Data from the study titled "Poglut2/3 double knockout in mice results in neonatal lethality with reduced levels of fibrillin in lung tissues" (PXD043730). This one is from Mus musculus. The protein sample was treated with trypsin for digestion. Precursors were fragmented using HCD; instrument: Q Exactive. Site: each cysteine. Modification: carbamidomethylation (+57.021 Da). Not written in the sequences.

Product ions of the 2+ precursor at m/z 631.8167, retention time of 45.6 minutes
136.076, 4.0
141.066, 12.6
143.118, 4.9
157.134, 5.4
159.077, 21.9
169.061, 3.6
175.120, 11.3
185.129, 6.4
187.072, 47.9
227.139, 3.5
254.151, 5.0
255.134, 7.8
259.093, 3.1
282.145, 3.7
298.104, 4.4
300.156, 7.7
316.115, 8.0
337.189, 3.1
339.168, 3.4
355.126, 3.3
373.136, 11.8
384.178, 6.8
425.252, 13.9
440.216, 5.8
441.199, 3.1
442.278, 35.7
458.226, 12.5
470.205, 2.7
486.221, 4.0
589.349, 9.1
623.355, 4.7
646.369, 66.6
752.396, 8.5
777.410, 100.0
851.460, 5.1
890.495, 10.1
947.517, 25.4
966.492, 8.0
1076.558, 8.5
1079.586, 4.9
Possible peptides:
1) GEEGIMGFPGIR (confidence 99%)
Modifications: none | Error: +5.0 ppm | Protein: Collagen alpha-2(IV) chain (Col4a2, P08122) | Location: 291-302 | Protein's organism: Mus musculus | Measured neutral mass: 1261.619 Da | Residues whose order the peaks leave open: G1-E2, P9-I11
Peaks accounted for: 159.08 = a2; 169.06 = b2-H2O; 175.12 = y1; 187.07 = b2; 259.09 = int EE; 282.15 = int EGI-H2O; 298.10 = b3-H2O; 300.16 = int EGI; 316.12 = b3; 355.13 = b4-H2O; 373.14 = b4; 425.25 = y4-NH3; 442.28 = y4; 458.23 = a5; 486.22 = b5; 589.35 = y5; 646.37 = y6; 777.41 = y7; 890.50 = y8; 947.52 = y9; 1076.56 = y10